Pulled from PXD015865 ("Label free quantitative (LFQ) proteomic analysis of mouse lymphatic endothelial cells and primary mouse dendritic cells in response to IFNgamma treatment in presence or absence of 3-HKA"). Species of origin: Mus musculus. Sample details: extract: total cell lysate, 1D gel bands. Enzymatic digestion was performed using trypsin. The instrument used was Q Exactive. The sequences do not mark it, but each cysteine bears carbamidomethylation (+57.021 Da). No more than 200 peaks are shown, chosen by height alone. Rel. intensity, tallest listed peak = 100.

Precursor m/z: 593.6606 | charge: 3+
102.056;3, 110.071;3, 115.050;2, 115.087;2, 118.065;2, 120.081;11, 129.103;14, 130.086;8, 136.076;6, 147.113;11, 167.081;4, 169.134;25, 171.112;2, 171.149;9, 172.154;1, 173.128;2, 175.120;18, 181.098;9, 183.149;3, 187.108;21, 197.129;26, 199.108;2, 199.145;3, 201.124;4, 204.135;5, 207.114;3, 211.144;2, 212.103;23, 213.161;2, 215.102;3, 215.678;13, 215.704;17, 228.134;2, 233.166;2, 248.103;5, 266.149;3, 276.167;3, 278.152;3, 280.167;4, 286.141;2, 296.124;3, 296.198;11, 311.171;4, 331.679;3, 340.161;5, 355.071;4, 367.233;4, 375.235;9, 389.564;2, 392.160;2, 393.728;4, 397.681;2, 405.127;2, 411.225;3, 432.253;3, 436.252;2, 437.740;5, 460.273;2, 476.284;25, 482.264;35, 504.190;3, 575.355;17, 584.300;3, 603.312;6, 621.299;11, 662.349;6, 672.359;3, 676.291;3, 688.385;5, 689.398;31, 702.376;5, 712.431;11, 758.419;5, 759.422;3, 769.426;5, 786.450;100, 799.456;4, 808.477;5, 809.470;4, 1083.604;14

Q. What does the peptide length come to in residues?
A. 17 amino acid residues.

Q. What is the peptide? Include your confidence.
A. DVPVVADPTVPNVTVTR (99%)

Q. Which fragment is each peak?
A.
| m/z | ion |
|---|---|
| 175.120 | y1 |
| 187.108 | a2 |
| 215.102 | b2 |
| 276.167 | y2 |
| 286.141 | int. VAD |
| 296.198 | int. VPV |
| 311.171 | int. VPN |
| 367.233 | int. PVVA |
| 375.235 | y3 |
| 393.728 | y7++ |
| 411.225 | b4 |
| 476.284 | y4 |
| 482.264 | int. PVVAD |
| 575.355 | y5 |
| 689.398 | y6 |
| 769.426 | y7-NH3 |
| 786.450 | y7 |
| 1083.604 | y10 |

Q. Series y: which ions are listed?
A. y1, y2, y3, y4, y5, y6, y7 and y10.

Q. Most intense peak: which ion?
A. m/z 786.450 is identified as y7, representing the last 7 residues (PNVTVTR), charge 1+.